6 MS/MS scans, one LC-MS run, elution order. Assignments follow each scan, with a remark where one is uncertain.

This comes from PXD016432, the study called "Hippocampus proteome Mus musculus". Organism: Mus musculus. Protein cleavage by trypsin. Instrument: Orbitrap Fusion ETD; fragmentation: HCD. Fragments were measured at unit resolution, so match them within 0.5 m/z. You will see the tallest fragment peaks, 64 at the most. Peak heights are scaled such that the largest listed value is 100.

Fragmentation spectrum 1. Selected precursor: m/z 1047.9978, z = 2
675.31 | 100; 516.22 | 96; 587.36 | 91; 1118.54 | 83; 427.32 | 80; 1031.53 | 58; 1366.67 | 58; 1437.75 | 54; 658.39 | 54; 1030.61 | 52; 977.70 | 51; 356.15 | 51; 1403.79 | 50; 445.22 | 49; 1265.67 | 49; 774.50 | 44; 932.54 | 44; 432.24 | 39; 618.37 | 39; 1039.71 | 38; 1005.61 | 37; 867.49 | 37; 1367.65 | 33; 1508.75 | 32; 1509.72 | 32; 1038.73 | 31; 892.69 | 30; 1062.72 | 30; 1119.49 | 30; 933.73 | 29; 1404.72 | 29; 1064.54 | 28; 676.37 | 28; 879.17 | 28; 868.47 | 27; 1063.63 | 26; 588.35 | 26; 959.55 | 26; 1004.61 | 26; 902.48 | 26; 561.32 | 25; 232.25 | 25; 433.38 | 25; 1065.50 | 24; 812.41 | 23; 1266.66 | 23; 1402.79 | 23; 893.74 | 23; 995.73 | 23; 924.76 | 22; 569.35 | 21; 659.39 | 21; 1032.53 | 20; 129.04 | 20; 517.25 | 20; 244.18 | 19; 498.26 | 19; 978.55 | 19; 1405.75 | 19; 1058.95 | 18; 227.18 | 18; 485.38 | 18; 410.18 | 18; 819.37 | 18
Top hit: [Carbamyl]-QTTAAAAATFSEQVGGGSGGAGR 0.90
Mods: carbamylation on the N-terminus
Theoretical neutral mass: 2093.9726 Da
Precursor mass error: +4.0 ppm
Intensity explained: 66%
Precursor neutral mass: 2093.981 Da
Matched peaks:
675.31 | 100 [y9]; 516.22 | 96 [b5]; 587.36 | 91 [b6]; 1118.54 | 83 [y13]; 427.32 | 80 [b4-H2O]; 1031.53 | 58 [y12]; 1366.67 | 58 [y15]; 1437.75 | 54 [y16]; 658.39 | 54 [b7]; 1030.61 | 52 [?]; 977.70 | 51 [b10]; 356.15 | 51 [b3-H2O]; 1403.79 | 50 [?]; 445.22 | 49 [b4]; 1265.67 | 49 [y14]; 774.50 | 44 [y10]; 932.54 | 44 [?]; 432.24 | 39 [?]; 618.37 | 39 [y8]; 1039.71 | 38 [?]; 1005.61 | 37 [?]; 867.49 | 37 [?]; 1367.65 | 33 [y15 13C]; 1508.75 | 32 [y17]; 1509.72 | 32 [y17 13C]; 1038.73 | 31 [p-H2O++]; 892.69 | 30 [?]; 1062.72 | 30 [?]; 1119.49 | 30 [y13 13C]; 933.73 | 29 [?]; 1404.72 | 29 [?]; 1064.54 | 28 [b11]; 676.37 | 28 [y9 13C]; 879.17 | 28 [?]; 868.47 | 27 [?]; 1063.63 | 26 [?]; 588.35 | 26 [b6 13C]; 959.55 | 26 [b10-H2O]; 1004.61 | 26 [?]; 902.48 | 26 [y11]; 561.32 | 25 [y7]; 232.25 | 25 [y2]; 433.38 | 25 [?]; 1065.50 | 24 [b11 13C]; 812.41 | 23 [b9-H2O]; 1266.66 | 23 [y14 13C]; 1402.79 | 23 [b14-H2O]; 893.74 | 23 [?]; 995.73 | 23 [?]; 924.76 | 22 [?]; 569.35 | 21 [b6-H2O]; 659.39 | 21 [b7 13C]; 1032.53 | 20 [y12 13C]; 129.04 | 20 [?]; 517.25 | 20 [b5 13C]; 244.18 | 19 [?]; 498.26 | 19 [b5-H2O]; 978.55 | 19 [b10 13C]; 1405.75 | 19 [?]; 1058.95 | 18 [?]; 227.18 | 18 [?]; 485.38 | 18 [?]; 410.18 | 18 [?]; 819.37 | 18 [?]

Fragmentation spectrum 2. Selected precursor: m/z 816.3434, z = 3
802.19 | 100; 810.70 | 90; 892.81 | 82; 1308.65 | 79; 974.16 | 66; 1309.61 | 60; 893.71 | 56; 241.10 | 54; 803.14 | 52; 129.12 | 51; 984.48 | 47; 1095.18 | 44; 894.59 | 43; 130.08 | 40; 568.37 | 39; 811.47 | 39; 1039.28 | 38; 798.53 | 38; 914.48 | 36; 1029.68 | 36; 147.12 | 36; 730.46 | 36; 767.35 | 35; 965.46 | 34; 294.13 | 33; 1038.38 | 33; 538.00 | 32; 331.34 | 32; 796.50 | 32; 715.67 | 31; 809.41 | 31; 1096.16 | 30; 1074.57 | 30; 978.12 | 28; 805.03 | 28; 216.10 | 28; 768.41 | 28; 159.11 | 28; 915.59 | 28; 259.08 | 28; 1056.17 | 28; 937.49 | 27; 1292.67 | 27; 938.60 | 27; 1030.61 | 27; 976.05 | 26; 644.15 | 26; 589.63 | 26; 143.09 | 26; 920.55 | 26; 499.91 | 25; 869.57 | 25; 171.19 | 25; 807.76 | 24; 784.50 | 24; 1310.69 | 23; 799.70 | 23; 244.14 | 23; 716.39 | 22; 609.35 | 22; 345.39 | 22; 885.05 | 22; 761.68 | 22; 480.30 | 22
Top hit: [Carbamyl]-SQLEC[Carbamidomethyl]HSDQNMHQAEEWFK 0.75
Precursor neutral mass: 2446.008 Da
Matched peaks:
802.19 | 100 [?]; 810.70 | 90 [p-H2O+++]; 892.81 | 82 [?]; 1308.65 | 79 [?]; 974.16 | 66 [y15++]; 1309.61 | 60 [?]; 893.71 | 56 [?]; 241.10 | 54 [?]; 803.14 | 52 [?]; 129.12 | 51 [y1-H2O]; 984.48 | 47 [b16++]; 1095.18 | 44 [y17++]; 894.59 | 43 [?]; 130.08 | 40 [?]; 568.37 | 39 [?]; 811.47 | 39 [?]; 1039.28 | 38 [?]; 798.53 | 38 [?]; 914.48 | 36 [?]; 1029.68 | 36 [?]; 147.12 | 36 [y1]; 730.46 | 36 [y17+++]; 767.35 | 35 [?]; 965.46 | 34 [?]; 294.13 | 33 [y2]; 1038.38 | 33 [y16++]; 538.00 | 32 [y8++]; 331.34 | 32 [?]; 796.50 | 32 [?]; 715.67 | 31 [?]; 809.41 | 31 [y6]; 1096.16 | 30 [?]; 1074.57 | 30 [y8]; 978.12 | 28 [?]; 805.03 | 28 [?]; 216.10 | 28 [?]; 768.41 | 28 [?]; 159.11 | 28 [immonium W]; 915.59 | 28 [?]; 259.08 | 28 [b2]; 1056.17 | 28 [?]; 937.49 | 27 [y7]; 1292.67 | 27 [?]; 938.60 | 27 [?]; 1030.61 | 27 [?]; 976.05 | 26 [?]; 644.15 | 26 [?]; 589.63 | 26 [?]; 143.09 | 26 [?]; 920.55 | 26 [?]; 499.91 | 25 [?]; 869.57 | 25 [?]; 171.19 | 25 [?]; 807.76 | 24 [?]; 784.50 | 24 [?]; 1310.69 | 23 [?]; 799.70 | 23 [?]; 244.14 | 23 [?]; 716.39 | 22 [?]; 609.35 | 22 [y4]; 345.39 | 22 [?]; 885.05 | 22 [?]; 761.68 | 22 [?]; 480.30 | 22 [y3]

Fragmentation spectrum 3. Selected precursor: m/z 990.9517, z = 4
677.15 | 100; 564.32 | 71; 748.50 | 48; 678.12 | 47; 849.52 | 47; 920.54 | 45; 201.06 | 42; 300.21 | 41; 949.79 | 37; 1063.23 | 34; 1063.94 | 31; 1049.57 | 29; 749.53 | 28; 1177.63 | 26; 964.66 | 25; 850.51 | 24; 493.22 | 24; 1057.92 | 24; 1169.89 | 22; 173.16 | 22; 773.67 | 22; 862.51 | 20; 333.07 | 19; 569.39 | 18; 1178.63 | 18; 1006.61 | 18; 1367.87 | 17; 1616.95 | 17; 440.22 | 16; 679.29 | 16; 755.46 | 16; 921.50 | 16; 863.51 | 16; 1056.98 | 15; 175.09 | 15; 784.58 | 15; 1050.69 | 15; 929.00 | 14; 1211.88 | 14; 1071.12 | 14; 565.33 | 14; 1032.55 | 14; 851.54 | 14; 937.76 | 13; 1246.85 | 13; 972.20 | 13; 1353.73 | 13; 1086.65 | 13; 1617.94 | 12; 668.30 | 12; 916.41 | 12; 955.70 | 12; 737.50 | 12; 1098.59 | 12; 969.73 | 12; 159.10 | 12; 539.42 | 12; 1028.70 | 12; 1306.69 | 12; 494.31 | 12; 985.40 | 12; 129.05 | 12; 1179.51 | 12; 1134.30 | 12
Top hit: TVVVSAESPPQMDESSC[Carbamidomethyl]PSHQTWLEGAEATALAC[Carbamidomethyl]SAR selected as M+1 0.70; else TVVVSAESPPQ[Deamidated]MDESSC[Carbamidomethyl]PSHQTWLEGAEATALAC[Carbamidomethyl]SAR 0.10; else TVVVSAESPPQMDESSC[Carbamidomethyl]PSHQ[Deamidated]TWLEGAEATALAC[Carbamidomethyl]SAR 0.05
Precursor neutral mass: 3959.778 Da (M+1 peak)
Matched peaks, assuming the first:
677.15 | 100 [y6]; 564.32 | 71 [y5]; 748.50 | 48 [y7]; 678.12 | 47 [y6 13C]; 849.52 | 47 [y8]; 920.54 | 45 [y9]; 201.06 | 42 [b2]; 300.21 | 41 [b3]; 949.79 | 37 [?]; 1063.23 | 34 [?]; 1063.94 | 31 [b20++]; 1049.57 | 29 [y10]; 749.53 | 28 [y7 13C]; 1177.63 | 26 [y12]; 964.66 | 25 [?]; 850.51 | 24 [y8 13C]; 493.22 | 24 [y4]; 1057.92 | 24 [?]; 1169.89 | 22 [?]; 173.16 | 22 [a2]; 773.67 | 22 [?]; 862.51 | 20 [?]; 333.07 | 19 [y3]; 569.39 | 18 [?]; 1178.63 | 18 [y12 13C]; 1006.61 | 18 [?]; 1367.87 | 17 [y25++]; 1616.95 | 17 [?]; 440.22 | 16 [?]; 679.29 | 16 [?]; 755.46 | 16 [b8-H2O]; 921.50 | 16 [y9 13C]; 863.51 | 16 [?]; 1056.98 | 15 [?]; 175.09 | 15 [y1]; 784.58 | 15 [?]; 1050.69 | 15 [y10 13C]; 929.00 | 14 [?]; 1211.88 | 14 [?]; 1071.12 | 14 [?]; 565.33 | 14 [y5 13C]; 1032.55 | 14 [y10-NH3]; 851.54 | 14 [?]; 937.76 | 13 [?]; 1246.85 | 13 [?]; 972.20 | 13 [?]; 1353.73 | 13 [?]; 1086.65 | 13 [?]; 1617.94 | 12 [?]; 668.30 | 12 [b7-H2O]; 916.41 | 12 [?]; 955.70 | 12 [?]; 737.50 | 12 [?]; 1098.59 | 12 [?]; 969.73 | 12 [?]; 159.10 | 12 [immonium W]; 539.42 | 12 [b6-H2O]; 1028.70 | 12 [?]; 1306.69 | 12 [y13]; 494.31 | 12 [?]; 985.40 | 12 [?]; 129.05 | 12 [?]; 1179.51 | 12 [?]; 1134.30 | 12 [?]

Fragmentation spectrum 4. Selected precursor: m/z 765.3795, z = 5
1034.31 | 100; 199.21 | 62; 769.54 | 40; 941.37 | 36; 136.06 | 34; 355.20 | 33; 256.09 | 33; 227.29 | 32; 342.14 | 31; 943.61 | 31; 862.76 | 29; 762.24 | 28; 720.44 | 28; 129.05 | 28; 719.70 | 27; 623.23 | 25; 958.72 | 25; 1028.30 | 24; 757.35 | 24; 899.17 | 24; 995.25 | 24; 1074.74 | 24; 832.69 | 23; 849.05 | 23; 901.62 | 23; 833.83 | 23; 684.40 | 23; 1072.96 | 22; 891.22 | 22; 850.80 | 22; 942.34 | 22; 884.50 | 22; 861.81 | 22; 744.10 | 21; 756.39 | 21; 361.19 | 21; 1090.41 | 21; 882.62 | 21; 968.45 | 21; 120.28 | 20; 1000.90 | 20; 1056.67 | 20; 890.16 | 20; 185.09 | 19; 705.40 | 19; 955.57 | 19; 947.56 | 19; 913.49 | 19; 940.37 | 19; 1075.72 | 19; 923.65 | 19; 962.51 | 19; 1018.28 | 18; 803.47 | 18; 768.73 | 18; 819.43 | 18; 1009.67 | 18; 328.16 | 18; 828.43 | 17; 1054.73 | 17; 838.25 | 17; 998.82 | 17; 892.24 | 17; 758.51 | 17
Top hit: LLDPEDVNVDQPDEKSIITYVATYYHYFSKMK selected as M+1 0.85
Mods: none
Theoretical neutral mass: 3820.8546 Da
Intensity explained: 21%
Precursor neutral mass: 3821.861 Da (M+1 peak)
Matched peaks:
1034.31 | 100 [?]; 199.21 | 62 [a2]; 769.54 | 40 [y12++]; 941.37 | 36 [?]; 136.06 | 34 [immonium Y]; 355.20 | 33 [?]; 256.09 | 33 [?]; 227.29 | 32 [b2]; 342.14 | 31 [b3]; 943.61 | 31 [?]; 862.76 | 29 [?]; 762.24 | 28 [?]; 720.44 | 28 [?]; 129.05 | 28 [y1-H2O]; 719.70 | 27 [?]; 623.23 | 25 [y5-NH3]; 958.72 | 25 [?]; 1028.30 | 24 [?]; 757.35 | 24 [?]; 899.17 | 24 [?]; 995.25 | 24 [?]; 1074.74 | 24 [?]; 832.69 | 23 [?]; 849.05 | 23 [?]; 901.62 | 23 [y14++]; 833.83 | 23 [?]; 684.40 | 23 [y10++]; 1072.96 | 22 [?]; 891.22 | 22 [?]; 850.80 | 22 [?]; 942.34 | 22 [?]; 884.50 | 22 [?]; 861.81 | 22 [?]; 744.10 | 21 [?]; 756.39 | 21 [?]; 361.19 | 21 [?]; 1090.41 | 21 [?]; 882.62 | 21 [?]; 968.45 | 21 [?]; 120.28 | 20 [?]; 1000.90 | 20 [?]; 1056.67 | 20 [?]; 890.16 | 20 [?]; 185.09 | 19 [?]; 705.40 | 19 [?]; 955.57 | 19 [?]; 947.56 | 19 [?]; 913.49 | 19 [?]; 940.37 | 19 [y7]; 1075.72 | 19 [?]; 923.65 | 19 [?]; 962.51 | 19 [?]; 1018.28 | 18 [?]; 803.47 | 18 [y6]; 768.73 | 18 [?]; 819.43 | 18 [?]; 1009.67 | 18 [?]; 328.16 | 18 [?]; 828.43 | 17 [?]; 1054.73 | 17 [?]; 838.25 | 17 [?]; 998.82 | 17 [?]; 892.24 | 17 [?]; 758.51 | 17 [?]

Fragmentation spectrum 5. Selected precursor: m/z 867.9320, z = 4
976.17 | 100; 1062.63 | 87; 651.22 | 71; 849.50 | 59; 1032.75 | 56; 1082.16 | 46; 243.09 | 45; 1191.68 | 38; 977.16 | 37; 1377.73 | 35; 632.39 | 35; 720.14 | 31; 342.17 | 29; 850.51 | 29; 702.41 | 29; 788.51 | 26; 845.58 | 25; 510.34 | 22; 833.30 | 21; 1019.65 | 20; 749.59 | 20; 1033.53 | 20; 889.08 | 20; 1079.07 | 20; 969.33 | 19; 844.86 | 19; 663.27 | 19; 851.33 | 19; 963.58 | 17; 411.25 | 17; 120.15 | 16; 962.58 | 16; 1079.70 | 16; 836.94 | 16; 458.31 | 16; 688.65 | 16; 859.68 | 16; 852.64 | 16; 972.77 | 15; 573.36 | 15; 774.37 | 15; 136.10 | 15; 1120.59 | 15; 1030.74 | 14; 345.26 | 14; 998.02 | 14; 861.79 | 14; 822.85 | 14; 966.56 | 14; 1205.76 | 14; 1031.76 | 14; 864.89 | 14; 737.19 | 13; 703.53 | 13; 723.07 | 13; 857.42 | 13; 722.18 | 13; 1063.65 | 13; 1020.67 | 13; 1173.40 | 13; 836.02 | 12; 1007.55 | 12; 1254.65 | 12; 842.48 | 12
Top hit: LH[Carbamidomethyl]DSISEEGHHYLIFDLVTGGELFEDIVAR 0.20; else [Carbamidomethyl]-LHDSISEEGHHYLIFDLVTGGELFEDIVAR 0.05
The peaks do not settle the modification site.
Precursor neutral mass: 3467.699 Da
Matched peaks, assuming the first:
976.17 | 100 [b16++]; 1062.63 | 87 [?]; 651.22 | 71 [b16+++]; 849.50 | 59 [y7]; 1032.75 | 56 [b17++]; 1082.16 | 46 [b18++]; 243.09 | 45 [?]; 1191.68 | 38 [?]; 977.16 | 37 [?]; 1377.73 | 35 [?]; 632.39 | 35 [?]; 720.14 | 31 [?]; 342.17 | 29 [?]; 850.51 | 29 [y7 13C]; 702.41 | 29 [y6]; 788.51 | 26 [b13++]; 845.58 | 25 [?]; 510.34 | 22 [b4]; 833.30 | 21 [?]; 1019.65 | 20 [?]; 749.59 | 20 [?]; 1033.53 | 20 [?]; 889.08 | 20 [?]; 1079.07 | 20 [?]; 969.33 | 19 [?]; 844.86 | 19 [b14++]; 663.27 | 19 [?]; 851.33 | 19 [?]; 963.58 | 17 [?]; 411.25 | 17 [?]; 120.15 | 16 [immonium F]; 962.58 | 16 [y8]; 1079.70 | 16 [?]; 836.94 | 16 [?]; 458.31 | 16 [y4]; 688.65 | 16 [?]; 859.68 | 16 [?]; 852.64 | 16 [?]; 972.77 | 15 [?]; 573.36 | 15 [y5]; 774.37 | 15 [?]; 136.10 | 15 [immonium Y]; 1120.59 | 15 [?]; 1030.74 | 14 [?]; 345.26 | 14 [y3]; 998.02 | 14 [?]; 861.79 | 14 [?]; 822.85 | 14 [?]; 966.56 | 14 [?]; 1205.76 | 14 [y11]; 1031.76 | 14 [?]; 864.89 | 14 [?]; 737.19 | 13 [?]; 703.53 | 13 [y6 13C]; 723.07 | 13 [?]; 857.42 | 13 [?]; 722.18 | 13 [?]; 1063.65 | 13 [?]; 1020.67 | 13 [?]; 1173.40 | 13 [?]; 836.02 | 12 [?]; 1007.55 | 12 [b9-H2O]; 1254.65 | 12 [?]; 842.48 | 12 [?]

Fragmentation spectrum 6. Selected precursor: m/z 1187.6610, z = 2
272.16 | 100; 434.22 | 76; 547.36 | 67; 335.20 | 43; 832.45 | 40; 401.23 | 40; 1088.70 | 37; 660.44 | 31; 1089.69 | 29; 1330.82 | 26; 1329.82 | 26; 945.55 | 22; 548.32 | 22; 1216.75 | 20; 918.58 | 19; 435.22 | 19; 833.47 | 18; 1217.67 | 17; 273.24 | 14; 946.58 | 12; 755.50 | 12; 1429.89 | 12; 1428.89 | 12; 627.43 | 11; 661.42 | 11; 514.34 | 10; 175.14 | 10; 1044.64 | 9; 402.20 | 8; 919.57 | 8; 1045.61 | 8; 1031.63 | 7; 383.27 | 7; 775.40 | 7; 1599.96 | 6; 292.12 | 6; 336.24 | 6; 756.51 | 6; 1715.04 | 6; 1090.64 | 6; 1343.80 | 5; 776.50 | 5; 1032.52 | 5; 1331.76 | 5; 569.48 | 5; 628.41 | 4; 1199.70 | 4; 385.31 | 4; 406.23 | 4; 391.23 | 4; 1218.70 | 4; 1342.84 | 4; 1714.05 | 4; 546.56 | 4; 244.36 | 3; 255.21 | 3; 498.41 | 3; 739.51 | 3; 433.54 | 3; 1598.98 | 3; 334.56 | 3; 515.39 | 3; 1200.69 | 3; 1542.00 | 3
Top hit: unknown
Precursor neutral mass: 2373.307 Da